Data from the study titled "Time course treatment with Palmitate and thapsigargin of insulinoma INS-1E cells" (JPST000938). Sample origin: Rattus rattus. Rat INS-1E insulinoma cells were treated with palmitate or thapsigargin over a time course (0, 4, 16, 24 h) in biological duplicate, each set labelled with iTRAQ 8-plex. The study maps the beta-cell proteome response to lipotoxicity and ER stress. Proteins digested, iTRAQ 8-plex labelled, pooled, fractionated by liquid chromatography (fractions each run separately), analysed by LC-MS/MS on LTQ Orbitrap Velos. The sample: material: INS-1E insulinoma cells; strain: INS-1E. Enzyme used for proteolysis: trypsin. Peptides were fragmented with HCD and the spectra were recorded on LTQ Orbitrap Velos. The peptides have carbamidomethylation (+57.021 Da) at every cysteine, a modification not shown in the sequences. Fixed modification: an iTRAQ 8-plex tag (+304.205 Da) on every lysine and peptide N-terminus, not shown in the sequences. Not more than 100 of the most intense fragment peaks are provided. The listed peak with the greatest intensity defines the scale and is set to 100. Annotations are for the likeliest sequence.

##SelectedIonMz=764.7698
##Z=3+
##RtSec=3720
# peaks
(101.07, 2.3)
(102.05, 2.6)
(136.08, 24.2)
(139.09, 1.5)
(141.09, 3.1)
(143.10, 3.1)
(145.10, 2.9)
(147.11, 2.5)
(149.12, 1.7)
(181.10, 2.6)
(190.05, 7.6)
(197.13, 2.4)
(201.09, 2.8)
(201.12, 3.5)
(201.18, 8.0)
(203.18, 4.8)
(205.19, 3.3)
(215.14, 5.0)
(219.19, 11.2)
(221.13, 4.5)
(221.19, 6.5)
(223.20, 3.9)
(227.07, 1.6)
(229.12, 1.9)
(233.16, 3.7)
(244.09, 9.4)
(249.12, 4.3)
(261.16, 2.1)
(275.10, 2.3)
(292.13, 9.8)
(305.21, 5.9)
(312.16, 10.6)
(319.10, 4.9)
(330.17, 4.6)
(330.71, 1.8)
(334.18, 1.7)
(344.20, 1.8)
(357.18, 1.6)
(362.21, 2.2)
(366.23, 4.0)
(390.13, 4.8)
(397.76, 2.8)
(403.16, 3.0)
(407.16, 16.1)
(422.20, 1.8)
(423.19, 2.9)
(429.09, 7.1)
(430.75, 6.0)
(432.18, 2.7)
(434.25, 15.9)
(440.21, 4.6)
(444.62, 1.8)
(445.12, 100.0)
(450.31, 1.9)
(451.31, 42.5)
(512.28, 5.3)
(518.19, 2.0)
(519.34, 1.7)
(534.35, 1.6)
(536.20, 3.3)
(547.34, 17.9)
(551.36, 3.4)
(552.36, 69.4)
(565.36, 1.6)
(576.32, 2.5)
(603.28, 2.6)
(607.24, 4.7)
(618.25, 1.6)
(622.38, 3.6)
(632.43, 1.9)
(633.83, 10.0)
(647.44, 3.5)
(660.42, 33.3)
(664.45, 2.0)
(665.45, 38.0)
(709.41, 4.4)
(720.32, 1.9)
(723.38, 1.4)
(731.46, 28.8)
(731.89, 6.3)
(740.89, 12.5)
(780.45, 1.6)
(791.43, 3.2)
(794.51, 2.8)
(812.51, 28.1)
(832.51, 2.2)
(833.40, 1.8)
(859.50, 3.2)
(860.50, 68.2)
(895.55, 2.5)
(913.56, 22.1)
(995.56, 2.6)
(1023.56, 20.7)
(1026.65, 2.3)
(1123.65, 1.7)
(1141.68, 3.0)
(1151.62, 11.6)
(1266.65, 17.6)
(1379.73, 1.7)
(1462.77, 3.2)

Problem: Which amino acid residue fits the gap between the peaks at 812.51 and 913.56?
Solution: Between the peaks lies a gap of 101.05, matching threonine (T), for which the residue mass is 101.05.

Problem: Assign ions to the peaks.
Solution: 101.07 is immonium Q; 102.05 is immonium E; 136.08 is immonium Y; 197.13 is internal-LT-H2O; 201.09 is internal-AE; 201.12 is internal-DL-CO; 215.14 is internal-LT; 221.13 is internal-TF-CO; 229.12 is internal-DL; 233.16 is internal-FL-CO; 244.09 is internal-QD; 249.12 is internal-TF; 261.16 is internal-FL; 292.13 is internal-YQ; 305.21 is whole tag; 312.16 is internal-DLT-H2O; 330.17 is internal-DLT; 344.20 is internal-LTF-H2O; 357.18 is internal-QDL; 362.21 is internal-LTF; 397.76 is y4-H2O 2+; 407.16 is internal-YQD; 434.25 is b1; 451.31 is y1; 519.34 is a2; 534.35 is y2-H2O; 536.20 is internal-EYQD; 547.34 is b2; 552.36 is y2; 632.43 is a3; 647.44 is y3-H2O; 660.42 is b3; 665.45 is y3; 731.46 is b4; 794.51 is y4-H2O; 812.51 is y4; 832.51 is a5; 860.50 is b5; 895.55 is y5-H2O; 913.56 is y5; 995.56 is a6; 1023.56 is b6; 1026.65 is y6; 1123.65 is y7-H2O; 1141.68 is y7; 1151.62 is b7; 1266.65 is b8; 1379.73 is b9; 1462.77 is b10-H2O

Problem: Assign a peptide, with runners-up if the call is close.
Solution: ELLAEYQDLTFLTK
Match probability: 99%

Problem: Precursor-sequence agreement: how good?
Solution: From the calculated m/z, 764.7698, an error of +0.1 ppm follows.